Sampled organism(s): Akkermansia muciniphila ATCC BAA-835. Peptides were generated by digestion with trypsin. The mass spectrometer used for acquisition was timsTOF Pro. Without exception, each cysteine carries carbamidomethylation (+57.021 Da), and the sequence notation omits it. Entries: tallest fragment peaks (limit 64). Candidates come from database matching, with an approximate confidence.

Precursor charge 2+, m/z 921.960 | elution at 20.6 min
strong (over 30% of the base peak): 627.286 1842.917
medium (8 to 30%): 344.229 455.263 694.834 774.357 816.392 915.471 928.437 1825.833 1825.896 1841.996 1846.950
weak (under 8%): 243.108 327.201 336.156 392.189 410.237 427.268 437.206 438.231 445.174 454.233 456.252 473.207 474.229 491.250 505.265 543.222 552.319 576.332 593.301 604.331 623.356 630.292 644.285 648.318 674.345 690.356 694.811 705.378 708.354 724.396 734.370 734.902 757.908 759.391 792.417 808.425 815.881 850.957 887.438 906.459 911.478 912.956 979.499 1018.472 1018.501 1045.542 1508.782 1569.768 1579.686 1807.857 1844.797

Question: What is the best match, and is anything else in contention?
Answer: {"VLNQPATTMIFPGHGPY": "confident"}

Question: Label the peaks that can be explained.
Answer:
precursor 1842.917
y6 627.286
b4 455.263
y7 774.357
y13++ 694.834
b3 327.201
b8-NH3 808.425
b4-NH3 438.231
y8 887.438
precursor-H2O++ 912.956
b7 724.396
a4 427.268
y4 473.207
y15++ 815.881
y9 1018.472
b5 552.319
y3 336.156
b6 623.356

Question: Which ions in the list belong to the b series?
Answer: b3, b4, b5, b6 and b7.

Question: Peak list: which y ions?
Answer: y3, y4, y6, y7, y8, y9, y13 and y15.

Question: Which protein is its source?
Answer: Beta-lactamase domain protein (Amuc_2026, B2UP65), residues 179 to 195.

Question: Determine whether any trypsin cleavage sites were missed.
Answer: Missed sites: 0.